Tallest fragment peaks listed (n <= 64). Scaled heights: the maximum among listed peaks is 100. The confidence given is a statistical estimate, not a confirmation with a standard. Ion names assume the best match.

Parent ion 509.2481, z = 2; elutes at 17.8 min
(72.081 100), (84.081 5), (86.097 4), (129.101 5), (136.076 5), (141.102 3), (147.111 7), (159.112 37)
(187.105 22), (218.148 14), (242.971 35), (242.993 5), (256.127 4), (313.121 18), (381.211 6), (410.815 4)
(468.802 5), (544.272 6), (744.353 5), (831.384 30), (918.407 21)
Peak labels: 147.111 [y1 +K], 218.148 [y2 +A], 381.211 [y3 +Y], 544.272 [y4 +Y], 744.353 [y6 +AE], 831.384 [y7 +S], 918.407 [y8 +S], 187.105 [b2 +VS], 129.101 [y1-H2O], 256.127 [b3-H2O], 159.112 [a2], 72.081 [imm. V], 84.081 [imm. K-NH3], 136.076 [imm. Y]
Shortlist: {"VSSAEYYAK": "high"}
Elemental formula: C46H68N10O16
Cleavages seen: 7 of 8
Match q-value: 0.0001
Protein: Large ribosomal subunit protein uL13A (RPL16A, P26784)
Location: 162-170
Taxon: Saccharomyces cerevisiae
Observed mass: 1016.482 Da
Residues the ladder does not order: A4-E5

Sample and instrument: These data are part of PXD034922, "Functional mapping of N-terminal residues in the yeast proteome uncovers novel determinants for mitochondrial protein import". Sampled organism(s): Saccharomyces cerevisiae. The study tests whether N-terminal acetyltransferases NatA, NatB and NatC bind translating ribosomes that make specific sets of proteins, especially mitochondrial precursors for NatC. Protein A-tagged catalytic subunits (Ard1p, Nat3p, Mak3p) were immunoprecipitated by selective translating ribosome affinity purification, with an untagged strain as control. Co-purified proteins were identified by label-free LC-MS/MS in two independent experiments. Conditions of this sample: strain: BY4741; material: cells; genotype: NAT3-protein A tagged; treatment: bait Nat3p (NatB); extract: IgG affinity purification of translating ribosomes (sel-TRAP). Cleaved with trypsin. The instrument in this experiment was Q Exactive; ions were fragmented by HCD.